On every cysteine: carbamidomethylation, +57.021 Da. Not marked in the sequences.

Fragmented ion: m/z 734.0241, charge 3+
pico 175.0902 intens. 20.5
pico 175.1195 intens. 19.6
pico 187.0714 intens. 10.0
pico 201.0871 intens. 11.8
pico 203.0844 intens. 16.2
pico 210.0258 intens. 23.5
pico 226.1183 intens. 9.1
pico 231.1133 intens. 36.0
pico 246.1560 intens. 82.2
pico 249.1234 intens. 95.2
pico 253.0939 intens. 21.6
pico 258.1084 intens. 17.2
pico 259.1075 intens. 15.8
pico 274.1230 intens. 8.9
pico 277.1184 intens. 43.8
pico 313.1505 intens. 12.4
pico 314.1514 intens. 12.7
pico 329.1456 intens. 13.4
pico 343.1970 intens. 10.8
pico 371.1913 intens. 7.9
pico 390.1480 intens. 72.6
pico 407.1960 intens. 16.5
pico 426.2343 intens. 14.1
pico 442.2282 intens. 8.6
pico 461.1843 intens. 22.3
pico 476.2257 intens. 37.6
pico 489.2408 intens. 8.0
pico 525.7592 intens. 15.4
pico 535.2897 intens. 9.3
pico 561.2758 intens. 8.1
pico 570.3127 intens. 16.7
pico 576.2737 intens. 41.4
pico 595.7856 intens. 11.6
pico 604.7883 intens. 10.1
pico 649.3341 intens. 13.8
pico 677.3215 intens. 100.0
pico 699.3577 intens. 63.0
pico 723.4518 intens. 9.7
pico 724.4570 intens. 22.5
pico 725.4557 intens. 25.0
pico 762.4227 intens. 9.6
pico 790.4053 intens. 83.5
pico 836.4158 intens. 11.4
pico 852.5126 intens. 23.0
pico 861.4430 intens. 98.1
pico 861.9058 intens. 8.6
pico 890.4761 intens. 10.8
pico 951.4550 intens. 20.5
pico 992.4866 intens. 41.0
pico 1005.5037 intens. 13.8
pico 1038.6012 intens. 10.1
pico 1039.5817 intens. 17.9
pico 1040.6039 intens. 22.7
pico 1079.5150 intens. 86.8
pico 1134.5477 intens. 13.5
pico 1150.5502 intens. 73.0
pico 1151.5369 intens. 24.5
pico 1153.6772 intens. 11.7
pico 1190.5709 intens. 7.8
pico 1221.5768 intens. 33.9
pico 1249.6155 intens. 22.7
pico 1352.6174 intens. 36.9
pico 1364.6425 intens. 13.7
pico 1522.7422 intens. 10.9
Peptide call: RNWLEHDVASMALTSQDAR (near certain)
Modified residues: none | Calculated mass: 2199.0491 Da | Mass error: +0.6 ppm | Share of listed intensity explained: 53% | Bonds covered: 14 of 18 | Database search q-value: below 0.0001 | Species: Leishmania tarentolae | Order not fixed by the main ion series: R1-L4, Q16-D17
Identified fragments: int(MA-CO) = 175.0902; y1 = 175.1195; int(DA) = 187.0714; int(MA) = 203.0844; y2 = 246.1560; int(HD) = 253.0939; b7++ = 476.2257; y4 = 489.2408; b8++ = 525.7592; b9++ = 561.2758; b4 = 570.3127; y5 = 576.2737; b10-H2O++ = 595.7856; b10++ = 604.7883; y6 = 677.3215; b5 = 699.3577; y7 = 790.4053; b6 = 836.4158; y8 = 861.4430; y9 = 992.4866; y10 = 1079.5150; y11 = 1150.5502; b10-H2O = 1190.5709; y12 = 1249.6155; y13 = 1364.6425
Probable second peptide in the scan: EFMAAEGIMSEDQLNKMEK [z=3] - b2 = 277.1184; y3 = 407.1960; y4 = 535.2897; y5 = 649.3341; y6 = 762.4227; y7 = 890.4761; y8 = 1005.5037; y9 = 1134.5477; y10 = 1221.5768; y11 = 1352.6174

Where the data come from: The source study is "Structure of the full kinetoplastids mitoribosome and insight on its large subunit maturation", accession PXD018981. The study's record names Leishmania tarentolae and Trypanosoma cruzi cruzi. Digestion was done with trypsin. MS instrument: Q Exactive.